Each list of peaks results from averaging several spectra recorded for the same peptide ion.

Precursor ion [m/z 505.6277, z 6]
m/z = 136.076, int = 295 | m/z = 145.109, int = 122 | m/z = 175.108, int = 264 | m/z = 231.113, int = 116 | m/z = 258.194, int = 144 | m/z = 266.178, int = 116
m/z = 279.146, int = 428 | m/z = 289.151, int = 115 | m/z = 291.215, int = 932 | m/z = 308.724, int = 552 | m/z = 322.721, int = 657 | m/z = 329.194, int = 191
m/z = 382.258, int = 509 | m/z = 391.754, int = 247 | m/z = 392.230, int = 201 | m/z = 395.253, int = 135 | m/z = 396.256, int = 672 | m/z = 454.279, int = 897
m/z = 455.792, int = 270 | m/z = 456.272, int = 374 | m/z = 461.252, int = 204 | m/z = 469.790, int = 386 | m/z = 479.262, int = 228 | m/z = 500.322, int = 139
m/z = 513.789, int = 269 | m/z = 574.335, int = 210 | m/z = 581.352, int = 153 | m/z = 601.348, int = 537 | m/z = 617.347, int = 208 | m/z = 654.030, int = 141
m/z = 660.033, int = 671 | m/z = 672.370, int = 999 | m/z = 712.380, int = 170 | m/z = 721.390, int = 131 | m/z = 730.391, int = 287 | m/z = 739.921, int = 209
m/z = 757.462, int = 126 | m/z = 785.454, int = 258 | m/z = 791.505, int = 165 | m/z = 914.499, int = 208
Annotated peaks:
145.109	whole tag
266.178	b2++
322.721	b3++
329.194	y3+
391.754	y7++
396.256	b4++
456.272	y8++
469.790	b5++
513.789	y9++
581.352	y5-NH3+
617.347	y16+++
660.033	y18+++
739.921	y13++
791.505	b4+
Match: [iTRAQ4plex]-K[iTRAQ4plex]NLFFIGATNRPELLDEALLRPGR
Certainty: 99%
Modifications: an iTRAQ 4-plex tag on the N-terminus and an iTRAQ 4-plex tag on K1
Molecular formula: C132[13C]6H226N38[15N]2O36
Theoretical neutral mass: 3027.7225 Da
Share of listed intensity explained: 34%

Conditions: The origin of the sample is Plasmodium falciparum. Precursor fragmentation: HCD.